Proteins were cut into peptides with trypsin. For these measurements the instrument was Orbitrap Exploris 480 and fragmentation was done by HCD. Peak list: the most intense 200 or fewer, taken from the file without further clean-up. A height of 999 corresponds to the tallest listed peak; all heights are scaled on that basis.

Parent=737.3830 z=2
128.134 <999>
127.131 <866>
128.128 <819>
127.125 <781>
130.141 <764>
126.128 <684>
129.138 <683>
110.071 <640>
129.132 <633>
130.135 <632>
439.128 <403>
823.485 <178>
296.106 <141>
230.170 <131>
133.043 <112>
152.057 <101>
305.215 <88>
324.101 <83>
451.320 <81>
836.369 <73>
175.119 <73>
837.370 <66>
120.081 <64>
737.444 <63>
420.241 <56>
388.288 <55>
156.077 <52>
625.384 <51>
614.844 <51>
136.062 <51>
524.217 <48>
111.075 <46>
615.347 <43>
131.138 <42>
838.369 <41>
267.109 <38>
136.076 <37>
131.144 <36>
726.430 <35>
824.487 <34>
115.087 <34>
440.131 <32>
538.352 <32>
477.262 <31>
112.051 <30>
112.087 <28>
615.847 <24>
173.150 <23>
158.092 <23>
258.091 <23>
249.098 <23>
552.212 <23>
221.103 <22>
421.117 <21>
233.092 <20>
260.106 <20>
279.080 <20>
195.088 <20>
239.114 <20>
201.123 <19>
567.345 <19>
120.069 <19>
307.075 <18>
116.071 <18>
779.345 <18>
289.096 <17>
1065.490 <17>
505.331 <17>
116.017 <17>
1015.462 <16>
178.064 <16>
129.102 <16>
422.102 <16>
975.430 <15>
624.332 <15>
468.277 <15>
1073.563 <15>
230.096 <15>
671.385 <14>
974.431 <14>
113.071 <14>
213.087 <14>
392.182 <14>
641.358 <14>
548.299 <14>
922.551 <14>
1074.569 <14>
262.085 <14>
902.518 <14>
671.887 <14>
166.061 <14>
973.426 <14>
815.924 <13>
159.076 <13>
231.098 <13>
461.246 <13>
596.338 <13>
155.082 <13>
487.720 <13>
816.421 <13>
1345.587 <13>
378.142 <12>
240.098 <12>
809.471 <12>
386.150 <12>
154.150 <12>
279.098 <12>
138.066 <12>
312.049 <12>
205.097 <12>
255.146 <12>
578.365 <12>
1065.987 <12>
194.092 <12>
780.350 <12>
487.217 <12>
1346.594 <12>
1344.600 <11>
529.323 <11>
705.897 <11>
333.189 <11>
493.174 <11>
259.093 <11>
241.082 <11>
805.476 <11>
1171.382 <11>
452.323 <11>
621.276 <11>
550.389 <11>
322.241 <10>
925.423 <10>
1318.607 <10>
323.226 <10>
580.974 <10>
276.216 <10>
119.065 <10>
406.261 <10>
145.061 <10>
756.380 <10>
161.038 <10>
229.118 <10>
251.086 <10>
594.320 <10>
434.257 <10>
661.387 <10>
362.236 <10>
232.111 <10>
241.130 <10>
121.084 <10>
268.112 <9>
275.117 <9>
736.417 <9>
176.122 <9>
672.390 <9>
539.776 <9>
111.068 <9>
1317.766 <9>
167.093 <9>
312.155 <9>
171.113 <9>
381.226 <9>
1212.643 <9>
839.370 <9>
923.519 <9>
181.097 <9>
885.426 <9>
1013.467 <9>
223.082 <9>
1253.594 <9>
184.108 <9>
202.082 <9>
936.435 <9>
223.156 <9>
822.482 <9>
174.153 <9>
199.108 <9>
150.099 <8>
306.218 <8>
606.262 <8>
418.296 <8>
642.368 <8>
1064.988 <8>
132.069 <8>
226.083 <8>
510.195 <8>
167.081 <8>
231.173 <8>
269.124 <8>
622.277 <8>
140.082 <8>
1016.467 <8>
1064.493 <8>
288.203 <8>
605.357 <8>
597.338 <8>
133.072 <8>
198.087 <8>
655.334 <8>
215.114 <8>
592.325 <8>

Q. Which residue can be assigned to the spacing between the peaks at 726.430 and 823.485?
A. The peaks are 97.055 apart, matching proline (P) with residue mass 97.053.

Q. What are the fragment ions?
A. y1 +K[+304.2071] (451.32); y2 +S (538.35); y3 +S (625.38); y4 +T (726.43); y5 +P (823.49); y6 +V (922.55); b2 +C[+57.0215]Y (324.10); b3 +D (439.13); b4 +I (552.21); y5-H2O (805.48); b3-H2O (421.12); a2 (296.11); a4 (524.22); internal YDI (392.18); C(cam) immonium (133.04); Y immonium (136.08); tag ion (305.22); reporter ion (126.13); reporter ion (127.13); reporter ion (127.13); reporter ion (128.13); reporter ion (128.13); reporter ion (129.13); reporter ion (129.14); reporter ion (130.14); reporter ion (130.14); reporter ion (131.14); reporter ion (131.14); tag ion isotope (306.22); b3 isotope (440.13); y1 isotope (452.32); y5 isotope (824.49)

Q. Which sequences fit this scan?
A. C[+57.0215]YDIVPTSSK[+304.2071] [99%]

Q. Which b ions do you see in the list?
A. b2, b3 and b4.

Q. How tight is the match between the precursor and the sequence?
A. The computed m/z is 737.3826; the error is therefore +0.6 ppm.

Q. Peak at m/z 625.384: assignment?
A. m/z 625.384 represents y3, namely the last 3 residues (SSK), charge 1+.

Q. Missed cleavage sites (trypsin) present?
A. The peptide contains none.